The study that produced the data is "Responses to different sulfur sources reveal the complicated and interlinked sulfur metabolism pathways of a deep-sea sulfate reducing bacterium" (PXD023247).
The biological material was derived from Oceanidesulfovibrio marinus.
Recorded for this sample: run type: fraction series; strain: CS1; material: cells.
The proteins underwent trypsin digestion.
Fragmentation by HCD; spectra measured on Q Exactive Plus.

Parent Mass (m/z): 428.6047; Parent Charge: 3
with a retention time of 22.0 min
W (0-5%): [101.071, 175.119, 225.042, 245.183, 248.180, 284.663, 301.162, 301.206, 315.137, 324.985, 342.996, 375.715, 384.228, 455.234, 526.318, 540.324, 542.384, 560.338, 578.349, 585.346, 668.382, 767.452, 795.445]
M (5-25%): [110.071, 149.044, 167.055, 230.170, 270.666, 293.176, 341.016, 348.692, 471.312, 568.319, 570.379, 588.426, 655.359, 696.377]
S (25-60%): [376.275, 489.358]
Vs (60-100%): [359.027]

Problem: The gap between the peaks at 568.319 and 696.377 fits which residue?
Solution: Subtraction gives 128.058, which matches the residue mass of glutamine (Q) (128.059).

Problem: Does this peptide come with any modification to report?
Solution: Yes, record a TMT 6/10/11-plex tag on K10.

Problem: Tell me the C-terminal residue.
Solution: Lysine (K)

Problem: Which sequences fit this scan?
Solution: SGRPGLQVLK(tmt)
Conf.: high
Other candidates: -

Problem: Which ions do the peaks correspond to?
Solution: 376.275 = y1, 489.358 = y2, 696.377 = b7, 588.426 = y3, 568.319 = b6, 230.170 = cleaved tag, 348.692 = b7++, 570.379 = y8++, 455.234 = b5, 284.663 = b6++, 540.324 = a6, 101.071 = imm. Q, 767.452 = a8, 668.382 = a7, 795.445 = b8, 301.162 = b3, 245.183 = y2++

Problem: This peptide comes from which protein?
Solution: Imidazole glycerol phosphate synthase subunit HisH (hisH, A0A6P1ZDC4), residues 191 to 200.

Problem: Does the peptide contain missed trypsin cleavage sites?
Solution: Count: 0.